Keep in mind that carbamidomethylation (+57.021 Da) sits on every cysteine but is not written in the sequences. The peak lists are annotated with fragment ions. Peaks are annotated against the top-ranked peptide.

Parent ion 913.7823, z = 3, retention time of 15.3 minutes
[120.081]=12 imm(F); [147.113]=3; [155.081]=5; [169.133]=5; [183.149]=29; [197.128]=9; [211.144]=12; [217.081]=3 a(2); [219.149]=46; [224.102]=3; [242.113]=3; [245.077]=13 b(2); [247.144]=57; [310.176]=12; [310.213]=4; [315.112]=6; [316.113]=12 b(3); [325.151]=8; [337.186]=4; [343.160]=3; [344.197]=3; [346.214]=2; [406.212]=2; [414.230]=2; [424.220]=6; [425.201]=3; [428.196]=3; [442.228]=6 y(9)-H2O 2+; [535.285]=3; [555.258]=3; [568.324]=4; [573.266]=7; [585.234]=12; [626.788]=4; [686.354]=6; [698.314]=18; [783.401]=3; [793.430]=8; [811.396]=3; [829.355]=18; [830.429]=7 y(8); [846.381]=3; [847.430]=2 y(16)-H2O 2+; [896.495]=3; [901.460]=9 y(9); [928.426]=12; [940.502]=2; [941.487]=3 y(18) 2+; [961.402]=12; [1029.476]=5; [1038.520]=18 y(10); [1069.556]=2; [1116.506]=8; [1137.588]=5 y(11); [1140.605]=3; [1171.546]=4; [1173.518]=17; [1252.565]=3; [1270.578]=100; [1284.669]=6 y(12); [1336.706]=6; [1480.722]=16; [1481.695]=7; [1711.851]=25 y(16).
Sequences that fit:
* DEALDQVSGIPGCIFVHASGFIGGHR 0.90
Molecular formula: C120H183N35O37S | Theoretical neutral mass: 2738.3235 Da | Precursor mass error: +0.6 ppm | Matched intensity: 19% | Cleavages seen: 9 of 25 | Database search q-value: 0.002 | Observed mass: 2738.325 Da | Stretches of unproven order: D1-E2, L4-S8, G9-I10, P11-I14, S19-R26

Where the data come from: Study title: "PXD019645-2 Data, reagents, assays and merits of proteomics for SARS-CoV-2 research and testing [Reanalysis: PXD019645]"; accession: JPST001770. Proteolysis: trypsin. The measurements were made on Orbitrap Fusion Lumos.